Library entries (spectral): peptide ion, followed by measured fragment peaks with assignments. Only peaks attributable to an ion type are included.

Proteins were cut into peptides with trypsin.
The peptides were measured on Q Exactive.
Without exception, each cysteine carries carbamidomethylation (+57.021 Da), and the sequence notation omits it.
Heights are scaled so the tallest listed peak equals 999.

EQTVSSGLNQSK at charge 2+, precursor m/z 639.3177
m=102.055 h=225 a1
m=129.104 h=130 y1-H2O
m=147.113 h=96 y1
m=230.113 h=92 a2
m=234.145 h=98 y2
m=240.098 h=450 b2-H2O
m=258.108 h=205 b2
m=341.146 h=547 b3-H2O
m=345.177 h=94 y3-NH3
m=359.155 h=115 b3
m=362.203 h=80 y3
m=476.247 h=168 y4
m=589.330 h=78 y5
m=629.318 h=89 y6-NH3
m=646.353 h=175 y6
m=733.385 h=279 y7
m=820.416 h=999 y8
m=1020.532 h=155 y10
Conf.: very strong, 99%